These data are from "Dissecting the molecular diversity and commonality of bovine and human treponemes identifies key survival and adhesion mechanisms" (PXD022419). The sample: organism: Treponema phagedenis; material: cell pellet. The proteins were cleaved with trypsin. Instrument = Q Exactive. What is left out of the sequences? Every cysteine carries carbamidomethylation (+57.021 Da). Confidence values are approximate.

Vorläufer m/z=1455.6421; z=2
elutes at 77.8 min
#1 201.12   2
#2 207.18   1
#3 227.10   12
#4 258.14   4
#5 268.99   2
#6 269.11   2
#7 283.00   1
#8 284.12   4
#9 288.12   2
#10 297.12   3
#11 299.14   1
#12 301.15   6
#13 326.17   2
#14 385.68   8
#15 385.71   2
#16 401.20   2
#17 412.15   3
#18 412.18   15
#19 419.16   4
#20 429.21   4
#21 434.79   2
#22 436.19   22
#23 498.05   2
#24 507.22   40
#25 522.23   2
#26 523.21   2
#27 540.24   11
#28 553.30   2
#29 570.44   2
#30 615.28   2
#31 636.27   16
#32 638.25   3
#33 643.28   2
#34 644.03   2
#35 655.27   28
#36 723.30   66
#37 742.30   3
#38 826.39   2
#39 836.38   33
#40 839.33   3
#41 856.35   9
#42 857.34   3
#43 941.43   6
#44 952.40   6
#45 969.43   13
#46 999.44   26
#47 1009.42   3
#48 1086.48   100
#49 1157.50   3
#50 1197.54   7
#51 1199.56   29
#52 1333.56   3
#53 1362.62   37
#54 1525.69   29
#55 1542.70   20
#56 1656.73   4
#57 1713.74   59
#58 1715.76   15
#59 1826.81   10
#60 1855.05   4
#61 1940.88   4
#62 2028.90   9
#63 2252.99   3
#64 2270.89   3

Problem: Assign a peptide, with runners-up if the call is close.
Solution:
1) DLPEGQQDSNLGMYYISYLSEACEK 0.99

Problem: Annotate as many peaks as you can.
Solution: y9+ (1086.48) | y6+ (723.30) | y14+ (1713.74) | y4+ (507.22) | y11+ (1362.62) | y7+ (836.38) | y10+ (1199.56) | y12+ (1525.69) | PEGQQD internal (655.27) | y8+ (999.44) | y3+ (436.19) | y5+ (636.27) | PEGQ internal (412.18) | PE internal (227.10) | PEGQQ internal (540.24) | b11+ (1197.54) | b9-H2O+ (952.40) | y13+ (1656.73) | y2-H2O+ (258.14) | y16+ (1940.88) | PEG internal (284.12) | y3-NH3+ (419.16) | y19-H2O+ (2252.99) | a2+ (201.12) | b3+ (326.17) | SEA internal (288.12) | LSEA internal (401.20)

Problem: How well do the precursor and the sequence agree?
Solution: The error is -1.3 ppm relative to the theoretical m/z of 1455.6440.

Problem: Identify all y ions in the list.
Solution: y3, y4, y5, y6, y7, y8, y9, y10, y11, y12, y13, y14 and y16.

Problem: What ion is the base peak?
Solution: m/z: 1086.48 | Ion: y9+ | Description: the last 9 residues (SYLSEACEK), charge 1+

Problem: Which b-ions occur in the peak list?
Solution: b3 and b11.